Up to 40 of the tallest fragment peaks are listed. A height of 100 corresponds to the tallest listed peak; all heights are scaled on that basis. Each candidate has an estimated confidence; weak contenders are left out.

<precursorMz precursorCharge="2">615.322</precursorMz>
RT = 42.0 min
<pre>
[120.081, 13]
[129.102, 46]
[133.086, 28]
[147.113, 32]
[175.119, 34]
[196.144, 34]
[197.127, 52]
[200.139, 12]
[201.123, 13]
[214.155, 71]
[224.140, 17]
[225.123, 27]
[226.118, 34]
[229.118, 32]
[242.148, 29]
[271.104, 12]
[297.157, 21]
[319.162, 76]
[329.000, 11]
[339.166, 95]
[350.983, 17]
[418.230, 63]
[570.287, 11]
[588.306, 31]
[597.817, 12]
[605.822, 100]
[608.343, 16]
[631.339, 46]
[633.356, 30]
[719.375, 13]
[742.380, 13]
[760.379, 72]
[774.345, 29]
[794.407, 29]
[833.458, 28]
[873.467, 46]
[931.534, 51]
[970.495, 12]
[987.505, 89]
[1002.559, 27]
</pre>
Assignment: Q(+0.98)LNLENVVGDK, probability 0.70 / QLN(+0.98)LENVVGDK, probability 0.25
Same sequence; the site is what is uncertain.
Measured neutral mass: 1228.629 Da
Marked peaks under the best match:
b3-H2O+	339.166
y9+	987.505
y3+	319.162
y7+	760.379
y4+	418.230
y6+	631.339
y8+	873.467
y1-H2O+	129.102
y1+	147.113
b7-H2O+	794.407
b2-H2O+	225.123
y7-H2O+	742.380
y9-NH3+	970.495

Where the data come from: Source organism: Homo sapiens. Enzymatic digestion was performed using trypsin. Fragmentation method: HCD.